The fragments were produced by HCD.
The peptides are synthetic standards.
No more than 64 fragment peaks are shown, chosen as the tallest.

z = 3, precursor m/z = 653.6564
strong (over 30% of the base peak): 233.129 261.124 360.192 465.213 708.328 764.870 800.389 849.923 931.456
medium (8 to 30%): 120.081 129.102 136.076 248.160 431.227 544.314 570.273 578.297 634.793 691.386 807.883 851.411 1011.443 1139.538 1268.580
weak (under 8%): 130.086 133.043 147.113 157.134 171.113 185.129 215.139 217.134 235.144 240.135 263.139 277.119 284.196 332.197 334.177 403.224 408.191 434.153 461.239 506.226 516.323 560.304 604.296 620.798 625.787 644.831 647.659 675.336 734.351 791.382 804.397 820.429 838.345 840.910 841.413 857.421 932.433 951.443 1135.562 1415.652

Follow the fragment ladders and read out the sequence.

For precursor m/z 653.6564 and charge 3+: neutral mass 1957.947 Da.

The y series is read from the C-terminus and starts from water plus a proton (19.018):
y1 147.113: +128.095 = K
y2 248.160: +101.047 = T
y3 408.191: +160.031 = C(+57.02)
y4 465.213: +57.022 = G
y5 578.297: +113.084 = L/I
y7 851.411: +273.114 = a gap that may be C(+57.02) + L/I, or S + W (this step gives no order)
y8 1011.443: +160.032 = C(+57.02)
y9 1139.538: +128.095 = K
y11 1415.652: +276.114 = a gap that may be E + F (this step gives no order)
From the last y ion up to MH+: 543.30 = a gap of unknown composition

The b-ion series, read from the N-terminus, with a start of 1.007 (one proton):
b2 261.124: +260.117 = a gap that may be L/I + M(+15.99), or P + Y (this step gives no order)
b3 360.192: +99.068 = V
b4 431.227: +71.035 = A
b5 544.314: +113.087 = L/I
b6 691.386: +147.072 = F
b7 820.429: +129.043 = E
b? 1268.580: +448.151 = a gap of unknown composition

b 1268.580 plus y 851.411 differs from the neutral mass plus two protons by 160.03 = C(+57.02)
b 1268.580 plus y 578.297 differs from the neutral mass plus two protons by 113.08 = L/I

Sequence with mass gaps: [260.117]VALFEKC(+57.02)C(+57.02)LLGC(+57.02)TK. L is written for L/I.

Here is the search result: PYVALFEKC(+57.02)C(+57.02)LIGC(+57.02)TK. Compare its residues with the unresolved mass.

260.117: PY, 260.116 by calculation
Its calculated mass is 1957.946 Da, and the precursor gives 1957.947.

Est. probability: 99%
Fragment ions: 120.081 immonium F, 129.102 y1-H2O, 130.086 y1-NH3, 133.043 immonium C(cam), 136.076 immonium Y, 147.113 y1, 157.134 internal AL-CO, 171.113 internal VA, 185.129 internal AL, 233.129 a2, 235.144 internal YV-CO, 248.160 y2, 261.124 b2, 263.139 internal YV, 277.119 internal FE, 284.196 internal VAL, 332.197 a3, 334.177 internal YVA, 360.192 b3, 408.191 y3, 431.227 b4, 434.153 internal C(+57.02)C(+57.02)L, 461.239 internal ALFE, 465.213 y4, 506.226 y8²⁺, 544.314 b5, 570.273 y9²⁺, 578.297 y5, 625.787 b10-H2O²⁺, 634.793 b10²⁺, 647.659 parent-H2O³⁺, 691.386 b6, 708.328 y11²⁺, 764.870 y12²⁺, 791.382 y13-H2O²⁺, 800.389 y13²⁺, 820.429 b7, 841.413 y14-NH3²⁺, 849.923 y14²⁺, 851.411 y7, 931.456 y15²⁺, 1011.443 y8, 1139.538 y9, 1268.580 b10, 1415.652 y11